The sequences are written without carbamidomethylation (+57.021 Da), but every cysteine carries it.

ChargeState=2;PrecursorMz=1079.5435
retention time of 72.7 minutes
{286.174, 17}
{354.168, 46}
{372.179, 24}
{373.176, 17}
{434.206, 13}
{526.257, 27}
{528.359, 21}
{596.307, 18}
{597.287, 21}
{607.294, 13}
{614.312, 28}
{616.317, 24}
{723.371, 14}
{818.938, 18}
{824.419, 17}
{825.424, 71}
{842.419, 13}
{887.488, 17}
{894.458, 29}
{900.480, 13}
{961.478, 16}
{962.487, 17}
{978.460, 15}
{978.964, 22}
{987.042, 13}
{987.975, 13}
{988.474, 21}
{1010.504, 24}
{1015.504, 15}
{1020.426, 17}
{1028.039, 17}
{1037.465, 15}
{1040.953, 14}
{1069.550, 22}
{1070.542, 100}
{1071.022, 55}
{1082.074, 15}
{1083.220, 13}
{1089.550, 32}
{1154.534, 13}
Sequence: ELELEVENLGAHLNAYTSR
Confidence: high, 90%
Could also be: n/a
Mass error: +1.0 ppm
Share of listed intensity explained: 48%
Bond coverage: 8 of 18
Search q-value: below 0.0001
Order not fixed by the main ion series: E1-E3, L4-E5, N8-L9, G10-A11, L13-A15, Y16-R19
Ions assigned: 526.26: y4 | 824.42: y7 +LNA | 961.48: y8 +H | 1089.55: y10 +GA | 723.37: y13^2 +ENL | 372.18: b3 +ELE | 614.31: b5 +LE | 842.42: b7 +VE | 1069.55: b9 +NL | 1015.50: y9-NH3 | 354.17: b3-H2O | 596.31: b5-H2O | 1070.54: parent-H2O^2 | 1071.02: parent-NH3^2 | 962.49: y8 iso1

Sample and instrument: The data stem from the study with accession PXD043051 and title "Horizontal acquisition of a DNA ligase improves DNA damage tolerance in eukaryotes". The biological source of the sample is Adineta vaga. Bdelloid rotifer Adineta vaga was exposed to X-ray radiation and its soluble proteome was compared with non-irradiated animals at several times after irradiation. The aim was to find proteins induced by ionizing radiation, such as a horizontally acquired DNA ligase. Conditions of this sample: material: whole animal soluble protein extract. The digest was prepared with trypsin. What were the spectra measured on? timsTOF Pro.